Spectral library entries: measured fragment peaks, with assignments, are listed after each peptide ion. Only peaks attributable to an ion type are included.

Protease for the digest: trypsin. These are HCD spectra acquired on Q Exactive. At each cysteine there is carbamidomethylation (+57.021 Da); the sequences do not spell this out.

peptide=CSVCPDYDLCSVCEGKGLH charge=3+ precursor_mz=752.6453
156.077 577 y1
213.087 276 internal PD
220.075 363 a2
230.060 354 b2-18
248.070 508 b2
319.145 116 a3
326.183 246 y3
329.128 999 b3-18
347.139 649 b3
373.118 223 internal CPD
376.151 110 internal PDY
491.178 637 internal PDYD
507.166 248 b4
511.300 325 y5
604.264 156 internal PDYDL
640.340 149 y6
764.292 119 internal PDYDLC
769.342 148 y13^2
800.371 498 y7
866.877 133 y15-17^2
875.382 849 y15^2
899.443 204 y8
946.889 119 y16-17^2
955.395 315 y16^2
986.476 472 y9
997.338 204 b8
1146.507 421 y10
1259.597 169 y11
1374.633 209 y12
Chance of being right: 99%